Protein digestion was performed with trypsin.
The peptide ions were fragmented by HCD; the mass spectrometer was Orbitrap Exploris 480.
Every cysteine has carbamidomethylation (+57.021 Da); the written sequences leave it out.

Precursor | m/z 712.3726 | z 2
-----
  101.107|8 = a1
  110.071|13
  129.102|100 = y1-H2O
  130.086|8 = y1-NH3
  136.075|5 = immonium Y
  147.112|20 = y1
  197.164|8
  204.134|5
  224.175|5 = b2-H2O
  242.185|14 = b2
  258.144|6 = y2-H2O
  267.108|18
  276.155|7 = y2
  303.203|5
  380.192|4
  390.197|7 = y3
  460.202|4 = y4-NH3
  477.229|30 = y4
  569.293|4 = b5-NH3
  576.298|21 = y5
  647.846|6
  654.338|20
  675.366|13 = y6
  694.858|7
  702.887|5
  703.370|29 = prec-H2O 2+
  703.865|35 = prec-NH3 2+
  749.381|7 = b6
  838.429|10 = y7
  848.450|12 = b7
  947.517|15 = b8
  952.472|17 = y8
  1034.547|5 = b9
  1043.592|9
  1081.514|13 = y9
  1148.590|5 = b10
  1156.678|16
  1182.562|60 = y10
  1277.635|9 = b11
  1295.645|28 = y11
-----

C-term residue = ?
Residue: lysine (K).

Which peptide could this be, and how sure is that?
1) KLTENYVVSNEK, probability 99%

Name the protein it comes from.
NAD-dependent epimerase/dehydratase family protein (DWW10_23730, A0A412XRL9, Bacteroides intestinalis), residues 297 to 308 (not unique: other genes encoding it, 13).

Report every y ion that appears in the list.
y1, y2, y3, y4, y5, y6, y7, y8, y9, y10 and y11.